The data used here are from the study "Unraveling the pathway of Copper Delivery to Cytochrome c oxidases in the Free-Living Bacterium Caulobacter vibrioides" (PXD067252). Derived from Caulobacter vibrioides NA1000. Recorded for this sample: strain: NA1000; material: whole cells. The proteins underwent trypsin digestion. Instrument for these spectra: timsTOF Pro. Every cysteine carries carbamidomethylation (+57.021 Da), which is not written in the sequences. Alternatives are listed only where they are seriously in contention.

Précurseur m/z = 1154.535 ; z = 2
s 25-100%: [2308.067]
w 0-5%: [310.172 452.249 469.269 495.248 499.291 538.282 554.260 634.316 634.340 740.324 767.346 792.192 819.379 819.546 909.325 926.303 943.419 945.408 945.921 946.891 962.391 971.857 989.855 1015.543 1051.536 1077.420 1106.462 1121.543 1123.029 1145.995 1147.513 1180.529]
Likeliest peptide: KLSGM[Oxidation]TGTASTEAQEFDDIYK
Confidence: 90%
Mods: oxidation on M5; Formula: C98H154N24O38S; Calculated mass: 2307.0577 Da; Share of listed intensity explained: 7%; Cleavages seen: 4 of 20; Protein match: Protein translocase subunit SecA (secA, B8H392); Neutral mass: 2307.055 Da; Order not shown by the fragments: K1-T6, G7-E12, A13-D17, D18-I19, Y20-K21
Annotation: 310.17 y2, 538.28 y4, 634.32 b6, 1180.53 b12, 469.27 b5-CH4SO, 819.38 b16-H2O(2+), 1146.00 prec-NH3(2+)